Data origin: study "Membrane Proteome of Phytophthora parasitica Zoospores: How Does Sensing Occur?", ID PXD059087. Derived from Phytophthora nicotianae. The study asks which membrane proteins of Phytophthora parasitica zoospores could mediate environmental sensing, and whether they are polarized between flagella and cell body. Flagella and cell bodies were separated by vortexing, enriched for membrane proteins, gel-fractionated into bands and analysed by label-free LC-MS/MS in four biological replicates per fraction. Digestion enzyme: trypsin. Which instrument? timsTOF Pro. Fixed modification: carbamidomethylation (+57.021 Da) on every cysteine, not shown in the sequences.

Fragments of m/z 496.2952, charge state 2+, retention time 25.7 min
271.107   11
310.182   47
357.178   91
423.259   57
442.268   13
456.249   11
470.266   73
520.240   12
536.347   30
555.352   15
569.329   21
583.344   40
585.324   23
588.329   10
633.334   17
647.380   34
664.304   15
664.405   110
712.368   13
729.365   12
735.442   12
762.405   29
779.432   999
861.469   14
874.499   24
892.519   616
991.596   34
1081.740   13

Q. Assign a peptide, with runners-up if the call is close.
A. VLDQLIYK
Match confidence: 0.99

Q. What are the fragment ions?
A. {"y2": 310.18, "internal-LDQ": 357.18, "y3": 423.26, "b4": 456.25, "internal-LDQL": 470.27, "y4": 536.35, "b5": 569.33, "y5-NH3": 647.38, "y5": 664.41, "y6-NH3": 762.41, "y6": 779.43, "y7-H2O": 874.50, "y7": 892.52}

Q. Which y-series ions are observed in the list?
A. y2, y3, y4, y5, y6 and y7.

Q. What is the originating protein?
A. Mannitol dehydrogenase N-terminal domain-containing protein (AM588_10008673, A0A0W8DTY9), residues 914 to 921 (shared; other genes: 6).

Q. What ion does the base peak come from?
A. m/z 779.432, ion y6, the last 6 residues (DQLIYK), charge 1+.

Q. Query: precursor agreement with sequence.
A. The deviation from the calculated m/z of 496.2948 is +0.9 ppm.